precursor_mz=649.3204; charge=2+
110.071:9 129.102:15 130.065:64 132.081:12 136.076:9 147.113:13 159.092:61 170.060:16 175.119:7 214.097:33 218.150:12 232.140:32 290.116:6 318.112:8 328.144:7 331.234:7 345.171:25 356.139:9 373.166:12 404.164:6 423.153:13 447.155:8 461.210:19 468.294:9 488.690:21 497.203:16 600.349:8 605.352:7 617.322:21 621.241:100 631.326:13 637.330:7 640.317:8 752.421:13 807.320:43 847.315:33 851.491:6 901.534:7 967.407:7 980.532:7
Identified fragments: 147.113 y1 +K, 218.150 y2 +A, 331.234 y3 +L, 468.294 y4 +H, 605.352 y5 +H, 752.421 y6 +F, 851.491 y7 +V, 980.532 y8 +E, 318.112 b3 +[+26.0157]-M[+15.9949]GS, 447.155 b4 +E, 967.407 b8, 129.102 y1-H2O, 290.116 a3, 617.322 p-CH4SO++, 640.317 p-H2O++, 110.071 imm H
Top candidate: [+26.0157]-M[+15.9949]GSEVFHHLAK [85%] / anything else [15%]
Modifications: an acetaldehyde adduct on the N-terminus and oxidation on M1
Calculated mass: 1296.6285 Da
Precursor mass error: -1.7 ppm
Share of listed intensity explained: 21%
Cleavages seen: 8 of 10
Residues whose order the peaks leave open: M1-S3

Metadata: Digestion protease: trypsin. Acquisition details: instrument Orbitrap Exploris 480, fragmentation HCD.